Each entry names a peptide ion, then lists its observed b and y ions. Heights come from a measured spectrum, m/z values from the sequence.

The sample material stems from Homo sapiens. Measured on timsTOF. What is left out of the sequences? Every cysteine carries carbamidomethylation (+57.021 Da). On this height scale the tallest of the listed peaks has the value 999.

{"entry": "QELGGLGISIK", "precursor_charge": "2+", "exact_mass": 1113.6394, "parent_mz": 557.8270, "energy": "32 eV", "mz": [258.108, 347.229, 371.193, 428.214, 460.313, 517.334, 598.320, 630.419, 655.341, 687.440, 744.461, 855.457, 857.545, 986.588], "relInt": [319, 244, 181, 134, 115, 999, 112, 181, 293, 534, 949, 247, 215, 109], "label": ["b2", "y3", "b3", "b4", "y4", "y5", "b6", "y6", "b7", "y7", "y8", "b9", "y9", "y10"]}

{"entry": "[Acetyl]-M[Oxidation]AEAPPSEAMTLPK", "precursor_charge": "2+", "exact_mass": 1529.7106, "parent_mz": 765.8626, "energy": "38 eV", "mz": [244.166, 357.250, 458.297, 558.223, 942.387, 973.502, 1174.475], "relInt": [999, 566, 682, 733, 511, 755, 200], "label": ["y2", "y3", "y4", "b5", "b9", "y9", "b11"]}

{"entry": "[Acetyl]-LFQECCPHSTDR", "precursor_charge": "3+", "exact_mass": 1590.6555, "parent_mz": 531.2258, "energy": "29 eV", "mz": [290.146, 303.170, 308.146, 356.672, 391.194, 431.229, 436.688, 478.226, 516.703, 557.726, 581.224, 615.284, 645.254, 712.337, 718.788, 720.302, 872.368, 1032.399, 1161.441], "relInt": [437, 244, 417, 476, 492, 165, 409, 480, 559, 468, 547, 370, 999, 850, 692, 401, 381, 338, 456], "label": ["y2", "b2", "y5^2", "y6^2", "y3", "b3", "y7^2", "y4", "y8^2", "b8^2", "y9^2", "y5", "y10^2", "y6", "y11^2", "b5", "y7", "y8", "y9"]}

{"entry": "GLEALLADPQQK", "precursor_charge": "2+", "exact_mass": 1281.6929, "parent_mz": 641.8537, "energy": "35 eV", "mz": [275.171, 300.155, 371.193, 484.277, 500.283, 597.361, 615.310, 668.398, 686.347, 783.425, 799.431, 912.515, 983.552, 1112.595, 1136.595], "relInt": [197, 403, 446, 215, 999, 103, 220, 134, 428, 90, 733, 262, 197, 116, 181], "label": ["y2", "b3", "b4", "b5", "y4", "b6", "y5", "b7", "y6", "b8", "y7", "y8", "y9", "y10", "b11"]}